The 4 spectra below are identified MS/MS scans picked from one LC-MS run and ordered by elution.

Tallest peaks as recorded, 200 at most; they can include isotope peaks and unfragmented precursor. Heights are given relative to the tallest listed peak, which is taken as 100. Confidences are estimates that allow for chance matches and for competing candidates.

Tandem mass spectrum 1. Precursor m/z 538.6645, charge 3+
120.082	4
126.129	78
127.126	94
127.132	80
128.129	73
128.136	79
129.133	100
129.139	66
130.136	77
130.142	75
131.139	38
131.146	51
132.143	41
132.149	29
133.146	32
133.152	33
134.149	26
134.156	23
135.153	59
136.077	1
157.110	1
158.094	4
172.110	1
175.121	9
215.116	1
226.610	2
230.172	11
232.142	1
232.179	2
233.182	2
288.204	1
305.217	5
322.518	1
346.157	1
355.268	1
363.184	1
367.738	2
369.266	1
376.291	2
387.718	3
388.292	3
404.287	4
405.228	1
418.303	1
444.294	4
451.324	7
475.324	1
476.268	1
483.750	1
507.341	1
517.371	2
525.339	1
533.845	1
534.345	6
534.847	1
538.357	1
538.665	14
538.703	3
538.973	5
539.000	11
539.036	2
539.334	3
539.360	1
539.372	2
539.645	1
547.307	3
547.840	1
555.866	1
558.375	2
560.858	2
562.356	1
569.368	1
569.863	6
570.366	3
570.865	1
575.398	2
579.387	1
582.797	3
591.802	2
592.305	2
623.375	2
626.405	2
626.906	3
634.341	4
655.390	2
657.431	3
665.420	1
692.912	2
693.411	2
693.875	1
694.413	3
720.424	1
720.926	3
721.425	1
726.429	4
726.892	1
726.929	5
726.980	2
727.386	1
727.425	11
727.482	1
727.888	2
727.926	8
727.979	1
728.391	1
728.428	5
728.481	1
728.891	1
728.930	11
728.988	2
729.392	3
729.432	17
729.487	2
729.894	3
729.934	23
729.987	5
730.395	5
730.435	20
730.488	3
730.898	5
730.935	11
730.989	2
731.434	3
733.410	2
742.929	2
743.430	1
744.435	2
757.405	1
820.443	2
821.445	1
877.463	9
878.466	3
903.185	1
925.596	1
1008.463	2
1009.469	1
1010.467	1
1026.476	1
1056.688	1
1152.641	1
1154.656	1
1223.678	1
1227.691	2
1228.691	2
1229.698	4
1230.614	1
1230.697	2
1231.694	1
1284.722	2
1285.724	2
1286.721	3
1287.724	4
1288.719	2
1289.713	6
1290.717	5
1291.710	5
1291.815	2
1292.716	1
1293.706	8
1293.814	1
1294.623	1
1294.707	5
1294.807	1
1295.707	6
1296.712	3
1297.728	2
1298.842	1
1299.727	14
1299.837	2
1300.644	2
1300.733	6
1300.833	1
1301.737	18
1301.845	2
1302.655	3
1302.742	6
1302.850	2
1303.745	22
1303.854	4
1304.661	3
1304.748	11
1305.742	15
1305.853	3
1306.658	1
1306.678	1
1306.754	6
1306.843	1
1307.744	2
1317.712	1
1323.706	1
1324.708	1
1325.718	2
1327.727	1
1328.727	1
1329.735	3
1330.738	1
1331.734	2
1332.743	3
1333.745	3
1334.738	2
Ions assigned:
y1 175.12
y2 232.14
y3 363.18
y4 476.27
y5 547.31
y6 634.34
y7 733.41
y8 820.44
y9 877.46
b1++ 369.27
b5++ 534.35
b6++ 569.86
b7++ 626.41
y1-H2O 157.11
y1-NH3 158.09
y2-NH3 215.12
y3-NH3 346.16
b5-H2O++ 525.34
b6-H2O++ 560.86
precursor+++ 538.67
cleaved tag 305.22
tag reporter 126.13
tag reporter 127.13
tag reporter 127.13
tag reporter 128.13
tag reporter 128.14
tag reporter 129.13
tag reporter 129.14
tag reporter 130.14
tag reporter 130.14
tag reporter 131.14
tag reporter 131.15
tag reporter 132.14
tag reporter 132.15
tag reporter 133.15
tag reporter 133.15
tag reporter 134.15
tag reporter 134.16
tag reporter 135.15
b5++ iso1 534.85
precursor+++ iso1 539.00
precursor+++ iso2 539.33
b6++ iso1 570.37
b6++ iso2 570.87
b7++ iso1 626.91
y8 iso1 821.45
y9 iso1 878.47
ID: [TMTpro]-K[TMTpro]GSVSALMGR
P(correct): 90%
Formula: C57[13C]14H126N16[15N]4O19S | Precursor error: +8.5 ppm

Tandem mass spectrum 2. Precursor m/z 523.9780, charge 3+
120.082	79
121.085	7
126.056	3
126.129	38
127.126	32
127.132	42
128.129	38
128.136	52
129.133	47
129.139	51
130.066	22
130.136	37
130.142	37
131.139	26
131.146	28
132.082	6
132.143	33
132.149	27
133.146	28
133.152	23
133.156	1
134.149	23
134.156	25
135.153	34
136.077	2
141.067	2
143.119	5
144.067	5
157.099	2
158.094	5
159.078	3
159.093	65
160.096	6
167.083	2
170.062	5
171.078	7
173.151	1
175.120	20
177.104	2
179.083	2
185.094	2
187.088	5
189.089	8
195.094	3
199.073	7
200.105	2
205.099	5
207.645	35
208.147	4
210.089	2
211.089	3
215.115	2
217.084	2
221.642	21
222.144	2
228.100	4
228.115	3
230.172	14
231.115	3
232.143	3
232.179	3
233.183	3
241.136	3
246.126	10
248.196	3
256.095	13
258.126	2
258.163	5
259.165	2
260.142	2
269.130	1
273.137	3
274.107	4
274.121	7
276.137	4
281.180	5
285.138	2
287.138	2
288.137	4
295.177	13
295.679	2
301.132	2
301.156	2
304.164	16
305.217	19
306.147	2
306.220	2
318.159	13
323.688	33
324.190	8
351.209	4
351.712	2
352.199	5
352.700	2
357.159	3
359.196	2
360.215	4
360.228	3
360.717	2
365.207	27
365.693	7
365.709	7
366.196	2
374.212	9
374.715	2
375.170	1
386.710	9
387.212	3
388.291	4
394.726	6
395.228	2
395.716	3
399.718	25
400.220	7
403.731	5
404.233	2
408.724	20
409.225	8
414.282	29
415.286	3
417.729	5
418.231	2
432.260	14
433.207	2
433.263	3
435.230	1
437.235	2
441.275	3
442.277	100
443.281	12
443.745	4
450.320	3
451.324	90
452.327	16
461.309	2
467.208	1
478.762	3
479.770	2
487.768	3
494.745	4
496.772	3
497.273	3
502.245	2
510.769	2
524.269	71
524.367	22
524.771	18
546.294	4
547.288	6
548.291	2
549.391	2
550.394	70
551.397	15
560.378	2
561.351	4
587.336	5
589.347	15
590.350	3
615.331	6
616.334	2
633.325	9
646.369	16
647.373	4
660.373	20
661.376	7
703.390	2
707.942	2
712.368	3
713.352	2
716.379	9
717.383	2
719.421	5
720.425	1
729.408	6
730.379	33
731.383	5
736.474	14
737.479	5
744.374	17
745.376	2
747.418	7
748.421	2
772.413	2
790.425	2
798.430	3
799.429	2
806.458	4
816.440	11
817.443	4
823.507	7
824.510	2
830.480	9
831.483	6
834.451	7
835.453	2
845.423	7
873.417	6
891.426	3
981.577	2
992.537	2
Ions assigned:
y1 451.32
y2 550.39
y3 736.47
y4 823.51
y6 981.58
b1 442.28
b1++ 221.64
b2 589.35
b2++ 295.18
b3 646.37
b3++ 323.69
b4 747.42
b4++ 374.21
b5 834.45
b5++ 417.73
b6++ 510.77
y3-NH3++ 360.23
b4-H2O 729.41
b4-H2O++ 365.21
b5-H2O 816.44
b5-H2O++ 408.72
a1 414.28
a2 561.35
a4 719.42
a5 806.46
internal GT-H2O 141.07
internal GT 159.08
internal TS-H2O 171.08
internal FG-CO 177.10
internal TS 189.09
internal FG 205.10
internal SW-CO 246.13
internal SW 274.12
internal FGT-H2O 288.14
internal FGT 306.15
internal TSW-H2O 357.16
internal TSW 375.17
imm(F) 120.08
imm(W) 159.09
cleaved tag 305.22
tag reporter 126.13
tag reporter 127.13
tag reporter 127.13
tag reporter 128.13
tag reporter 128.14
tag reporter 129.13
tag reporter 129.14
tag reporter 130.14
tag reporter 130.14
tag reporter 131.14
tag reporter 131.15
tag reporter 132.14
tag reporter 132.15
tag reporter 133.15
tag reporter 133.15
tag reporter 133.16
tag reporter 134.15
tag reporter 134.16
tag reporter 135.15
imm(F) iso1 121.09
imm(W) iso1 160.10
b1++ iso1 222.14
b2++ iso1 295.68
cleaved tag iso1 306.22
b3++ iso1 324.19
b4-H2O++ iso1 365.71
b4++ iso1 374.72
b5-H2O++ iso1 409.23
a1 iso1 415.29
b5++ iso1 418.23
b1 iso1 443.28
y1 iso1 452.33
y2 iso1 551.40
b2 iso1 590.35
b3 iso1 647.37
a4 iso1 720.43
y3 iso1 737.48
b4 iso1 748.42
b5-H2O iso1 817.44
y4 iso1 824.51
b5 iso1 835.45
ID: [TMTpro]-HFGTSWVK[TMTpro]
P(correct): 99%
Formula: C62[13C]14H114N14[15N]4O17 | Precursor error: +10.3 ppm

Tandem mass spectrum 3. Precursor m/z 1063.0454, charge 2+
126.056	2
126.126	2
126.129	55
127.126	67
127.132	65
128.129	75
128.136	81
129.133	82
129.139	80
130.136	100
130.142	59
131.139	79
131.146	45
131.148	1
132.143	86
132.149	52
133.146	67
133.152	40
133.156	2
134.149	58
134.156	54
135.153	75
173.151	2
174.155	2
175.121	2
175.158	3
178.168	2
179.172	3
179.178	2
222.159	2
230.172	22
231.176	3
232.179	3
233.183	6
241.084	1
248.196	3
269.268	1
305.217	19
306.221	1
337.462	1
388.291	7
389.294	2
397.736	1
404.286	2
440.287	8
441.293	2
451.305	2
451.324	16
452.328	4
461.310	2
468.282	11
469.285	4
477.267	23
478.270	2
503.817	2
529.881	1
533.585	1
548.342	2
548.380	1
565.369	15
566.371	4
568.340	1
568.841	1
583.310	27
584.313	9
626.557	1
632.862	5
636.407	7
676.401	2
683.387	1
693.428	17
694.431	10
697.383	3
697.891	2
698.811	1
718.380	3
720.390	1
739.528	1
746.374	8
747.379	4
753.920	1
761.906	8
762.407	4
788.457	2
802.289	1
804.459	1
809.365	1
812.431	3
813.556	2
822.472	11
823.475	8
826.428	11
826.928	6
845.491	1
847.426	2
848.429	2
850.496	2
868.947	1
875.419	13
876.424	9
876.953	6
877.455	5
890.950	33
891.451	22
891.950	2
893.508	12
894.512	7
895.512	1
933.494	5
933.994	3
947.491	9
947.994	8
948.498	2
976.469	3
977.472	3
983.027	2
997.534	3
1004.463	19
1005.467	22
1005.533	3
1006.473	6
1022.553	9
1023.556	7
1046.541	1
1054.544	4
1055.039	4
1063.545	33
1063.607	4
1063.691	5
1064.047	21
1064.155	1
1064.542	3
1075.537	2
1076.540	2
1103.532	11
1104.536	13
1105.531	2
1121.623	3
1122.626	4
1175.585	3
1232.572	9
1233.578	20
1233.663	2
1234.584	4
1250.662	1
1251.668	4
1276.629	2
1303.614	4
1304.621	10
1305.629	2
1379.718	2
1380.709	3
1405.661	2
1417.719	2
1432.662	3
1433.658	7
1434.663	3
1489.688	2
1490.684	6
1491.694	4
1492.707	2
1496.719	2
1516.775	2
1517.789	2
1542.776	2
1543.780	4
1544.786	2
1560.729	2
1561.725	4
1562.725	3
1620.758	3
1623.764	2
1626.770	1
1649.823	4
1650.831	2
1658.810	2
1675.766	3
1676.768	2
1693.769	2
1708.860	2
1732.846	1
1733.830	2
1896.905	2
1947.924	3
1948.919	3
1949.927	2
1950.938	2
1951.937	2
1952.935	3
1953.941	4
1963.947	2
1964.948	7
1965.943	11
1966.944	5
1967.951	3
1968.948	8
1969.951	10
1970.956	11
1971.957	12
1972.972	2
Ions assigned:
y1 451.32
y2 565.37
y3 636.41
y4 693.43
y5 822.47
y6 893.51
y7 1022.55
y8 1121.62
y9 1250.66
y10 1379.72
y11 1542.78
b1 468.28
b2 583.31
b3 746.37
b4 875.42
b5 1004.46
b6 1103.53
b7 1232.57
b8 1303.61
b9 1432.66
b10 1489.69
b11 1560.73
y2-NH3 548.34
y4-NH3 676.40
y5-H2O 804.46
y7-NH3 1005.53
a1 440.29
a3 718.38
a4 847.43
a5 976.47
a6 1075.54
cleaved tag 305.22
tag reporter 126.13
tag reporter 126.13
tag reporter 127.13
tag reporter 127.13
tag reporter 128.13
tag reporter 128.14
tag reporter 129.13
tag reporter 129.14
tag reporter 130.14
tag reporter 130.14
tag reporter 131.14
tag reporter 131.15
tag reporter 131.15
tag reporter 132.14
tag reporter 132.15
tag reporter 133.15
tag reporter 133.15
tag reporter 133.16
tag reporter 134.15
tag reporter 134.16
tag reporter 135.15
cleaved tag iso1 306.22
a1 iso1 441.29
y1 iso1 452.33
b1 iso1 469.29
y2 iso1 566.37
b2 iso1 584.31
y4 iso1 694.43
b3 iso1 747.38
y5 iso1 823.48
a4 iso1 848.43
b4 iso1 876.42
y6 iso1 894.51
y6 iso2 895.51
a5 iso1 977.47
b5 iso1 1005.47
b5 iso2 1006.47
y7 iso1 1023.56
a6 iso1 1076.54
b6 iso1 1104.54
b6 iso2 1105.53
y8 iso1 1122.63
ID: [TMTpro]-YDYEEVEAEGANK[TMTpro]
P(correct): 99%
Formula: C81[13C]14H143N17[15N]4O33 | Precursor error: +12.0 ppm

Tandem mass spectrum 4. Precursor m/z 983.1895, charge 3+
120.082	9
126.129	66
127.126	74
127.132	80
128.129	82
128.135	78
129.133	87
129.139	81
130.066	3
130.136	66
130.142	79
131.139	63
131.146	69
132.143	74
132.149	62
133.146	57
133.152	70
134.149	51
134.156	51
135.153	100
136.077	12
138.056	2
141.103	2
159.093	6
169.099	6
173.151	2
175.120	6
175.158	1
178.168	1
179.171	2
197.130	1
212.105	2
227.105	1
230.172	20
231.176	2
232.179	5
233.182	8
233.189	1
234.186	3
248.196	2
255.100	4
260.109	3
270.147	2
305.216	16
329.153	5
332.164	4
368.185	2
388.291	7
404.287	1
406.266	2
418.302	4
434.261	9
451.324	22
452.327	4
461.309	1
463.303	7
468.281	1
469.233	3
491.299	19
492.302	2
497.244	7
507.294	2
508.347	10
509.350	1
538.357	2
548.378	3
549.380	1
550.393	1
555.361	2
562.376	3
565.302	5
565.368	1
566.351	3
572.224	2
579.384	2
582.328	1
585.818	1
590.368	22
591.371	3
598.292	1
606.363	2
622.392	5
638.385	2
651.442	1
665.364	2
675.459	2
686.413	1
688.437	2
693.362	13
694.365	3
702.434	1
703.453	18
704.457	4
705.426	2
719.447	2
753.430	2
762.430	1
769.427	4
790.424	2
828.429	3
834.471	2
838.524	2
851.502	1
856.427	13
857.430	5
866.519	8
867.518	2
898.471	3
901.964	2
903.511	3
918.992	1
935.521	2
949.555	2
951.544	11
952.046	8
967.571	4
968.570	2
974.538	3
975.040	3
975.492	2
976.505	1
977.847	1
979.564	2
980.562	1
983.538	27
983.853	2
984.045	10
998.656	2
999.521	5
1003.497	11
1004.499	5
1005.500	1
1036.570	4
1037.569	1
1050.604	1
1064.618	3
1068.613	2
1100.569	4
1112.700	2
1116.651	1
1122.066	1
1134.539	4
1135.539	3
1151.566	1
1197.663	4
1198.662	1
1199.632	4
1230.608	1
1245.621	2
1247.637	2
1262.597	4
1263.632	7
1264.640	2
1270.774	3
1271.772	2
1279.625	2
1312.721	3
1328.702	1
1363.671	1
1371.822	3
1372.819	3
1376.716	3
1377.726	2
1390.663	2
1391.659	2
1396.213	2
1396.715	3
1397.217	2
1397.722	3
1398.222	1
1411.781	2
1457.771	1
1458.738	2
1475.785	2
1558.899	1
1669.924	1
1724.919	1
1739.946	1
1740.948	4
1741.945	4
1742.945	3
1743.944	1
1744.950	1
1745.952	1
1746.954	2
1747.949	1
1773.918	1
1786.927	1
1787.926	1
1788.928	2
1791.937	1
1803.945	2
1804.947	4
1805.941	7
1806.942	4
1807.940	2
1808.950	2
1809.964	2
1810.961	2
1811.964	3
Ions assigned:
y1 451.32
y2 566.35
y3 998.66
y4 1112.70
y6 1270.77
y7 1371.82
y7++ 686.41
b1 434.26
b2 565.30
b3 693.36
b4 856.43
b5 1003.50
b6 1134.54
b7 1262.60
b8 1390.66
y9-H2O++ 834.47
a1 406.27
a3 665.36
a4 828.43
internal GTNK[TMTpro] 705.43
imm(F) 120.08
imm(Y) 136.08
imm(W) 159.09
cleaved tag 305.22
tag reporter 126.13
tag reporter 127.13
tag reporter 127.13
tag reporter 128.13
tag reporter 128.14
tag reporter 129.13
tag reporter 129.14
tag reporter 130.14
tag reporter 130.14
tag reporter 131.14
tag reporter 131.15
tag reporter 132.14
tag reporter 132.15
tag reporter 133.15
tag reporter 133.15
tag reporter 134.15
tag reporter 134.16
tag reporter 135.15
y1 iso1 452.33
b3 iso1 694.37
b4 iso1 857.43
b5 iso1 1004.50
b5 iso2 1005.50
b6 iso1 1135.54
y6 iso1 1271.77
y7 iso1 1372.82
b8 iso1 1391.66
ID: [TMTpro]-EMQYFMQQWTGTNK[TMTpro]DK[TMTpro]
P(correct): 99%
Formula: C113[13C]21H206N26[15N]6O37S2 | Precursor error: +9.4 ppm

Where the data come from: Taxonomy: Mus musculus. The study examines how protein solubility changes in mouse neocortex during aging, profiling the insoluble proteome (insolubilome) as a readout of proteostasis. Neocortex tissue fractions from mice of different ages were labelled with 18-plex TMT, pooled and fractionated, so every run contains all conditions. The sample: run type: fraction series; material: neocortex; fraction: basic pH fraction 30. Proteins were proteolysed with trypsin. Fragmentation: HCD; instrument: Orbitrap Exploris 480.